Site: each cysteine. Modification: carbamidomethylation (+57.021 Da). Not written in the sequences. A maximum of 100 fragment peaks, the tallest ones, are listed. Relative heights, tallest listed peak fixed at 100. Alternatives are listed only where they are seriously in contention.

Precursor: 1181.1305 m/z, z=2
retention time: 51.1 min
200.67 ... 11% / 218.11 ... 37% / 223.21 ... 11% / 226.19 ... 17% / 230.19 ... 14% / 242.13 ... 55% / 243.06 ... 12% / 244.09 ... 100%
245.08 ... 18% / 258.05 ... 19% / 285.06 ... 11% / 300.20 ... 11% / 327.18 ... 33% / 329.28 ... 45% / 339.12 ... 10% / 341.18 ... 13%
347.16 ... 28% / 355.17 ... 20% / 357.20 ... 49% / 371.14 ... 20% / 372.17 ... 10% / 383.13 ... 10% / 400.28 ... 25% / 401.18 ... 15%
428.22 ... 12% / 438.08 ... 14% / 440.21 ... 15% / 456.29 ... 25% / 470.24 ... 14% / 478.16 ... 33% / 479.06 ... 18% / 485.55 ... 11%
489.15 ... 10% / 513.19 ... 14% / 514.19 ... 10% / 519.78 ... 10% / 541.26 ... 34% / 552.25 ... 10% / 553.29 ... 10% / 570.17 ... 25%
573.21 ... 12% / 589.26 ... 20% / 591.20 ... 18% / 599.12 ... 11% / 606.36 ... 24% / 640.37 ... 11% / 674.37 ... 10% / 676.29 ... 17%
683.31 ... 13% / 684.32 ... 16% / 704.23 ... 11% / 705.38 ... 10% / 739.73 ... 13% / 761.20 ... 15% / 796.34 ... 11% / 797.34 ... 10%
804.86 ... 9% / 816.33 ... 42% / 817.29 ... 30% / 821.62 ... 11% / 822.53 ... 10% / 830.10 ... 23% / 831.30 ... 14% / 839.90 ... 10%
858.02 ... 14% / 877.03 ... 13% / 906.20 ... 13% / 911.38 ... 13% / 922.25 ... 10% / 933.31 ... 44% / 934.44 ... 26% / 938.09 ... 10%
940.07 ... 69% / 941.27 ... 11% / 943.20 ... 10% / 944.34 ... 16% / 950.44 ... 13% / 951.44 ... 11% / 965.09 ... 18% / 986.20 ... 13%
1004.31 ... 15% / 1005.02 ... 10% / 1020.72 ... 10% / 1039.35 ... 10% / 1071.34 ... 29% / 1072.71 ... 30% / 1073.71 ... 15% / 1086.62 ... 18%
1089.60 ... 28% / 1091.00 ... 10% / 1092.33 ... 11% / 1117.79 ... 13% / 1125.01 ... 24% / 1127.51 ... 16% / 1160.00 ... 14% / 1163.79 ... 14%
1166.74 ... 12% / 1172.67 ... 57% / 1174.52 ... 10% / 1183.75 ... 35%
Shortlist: {"IAGLEGYGLSISERVPLQMEAK": 0.50, "IAGLEGYGLSISERVPIQMEAK": 0.50}
I/L variants: identical fragment masses.
Measured neutral mass: 2360.246 Da
Peak annotations under the best match:
218.11: y2+
242.13: b3+
327.18: a4+
347.16: y3+
355.17: b4+
456.29: a5+
478.16: y4+
541.26: b6+
589.26: y5-NH3+
606.36: y5+
676.29: a7+
704.23: b7+
761.20: b8+
816.33: y7+
1072.71: b20++

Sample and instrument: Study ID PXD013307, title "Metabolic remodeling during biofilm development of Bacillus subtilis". Source organism: Bacillus subtilis subsp. subtilis NCIB 3610 = ATCC 6051 = DSM 10. Sample details: strain: NCIB 3610; material: pellicle biofilm cells; time: 32 h. The proteins were cleaved with trypsin. Fragmentation technique: HCD. MS2 resolution: low (0.5 m/z tolerance).